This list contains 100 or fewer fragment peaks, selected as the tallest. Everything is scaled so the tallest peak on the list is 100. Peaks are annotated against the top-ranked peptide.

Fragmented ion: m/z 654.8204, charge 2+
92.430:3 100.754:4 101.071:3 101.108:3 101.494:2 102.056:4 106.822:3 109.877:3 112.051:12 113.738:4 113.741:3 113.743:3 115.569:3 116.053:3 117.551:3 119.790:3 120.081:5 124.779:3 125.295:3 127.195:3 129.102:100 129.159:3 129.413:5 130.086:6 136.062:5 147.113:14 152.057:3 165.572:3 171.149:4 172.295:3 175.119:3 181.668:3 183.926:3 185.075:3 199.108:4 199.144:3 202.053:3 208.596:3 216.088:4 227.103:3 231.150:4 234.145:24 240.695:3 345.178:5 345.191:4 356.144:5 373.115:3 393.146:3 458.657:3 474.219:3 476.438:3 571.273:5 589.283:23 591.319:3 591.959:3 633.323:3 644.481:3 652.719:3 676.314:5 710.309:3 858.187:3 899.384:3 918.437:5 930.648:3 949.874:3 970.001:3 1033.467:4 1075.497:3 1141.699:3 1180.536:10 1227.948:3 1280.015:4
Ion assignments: 147.113 (y1+ +K), 234.145 (y2+ +S), 589.283 (y5+ +PEE), 676.314 (y6+ +S), 918.437 (y8+ +EL), 1033.467 (y9+ +D), 1180.536 (y10+ +F), 633.323 (b5+), 1075.497 (b9+), 129.102 (y1-H2O+), 130.086 (y1-NH3+), 345.178 (y3-H2O+), 474.219 (y4-H2O+), 571.273 (y5-H2O+), 101.108 (a1+), 356.144 (int. PEE), 102.056 (immonium E), 120.081 (immonium F)
Call: KFDELSPEESK, 99%
Mods: none; Chemical formula: C57H89N13O22; Monoisotopic mass: 1307.6245 Da; Precursor error: +1.3 ppm; Intensity explained: 55%; Cleavages seen: 7 of 10; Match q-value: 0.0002; Order taken from the database: E4-L5, P7-E9

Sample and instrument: Digestion of the proteins employed trypsin. The instrument was Q Exactive.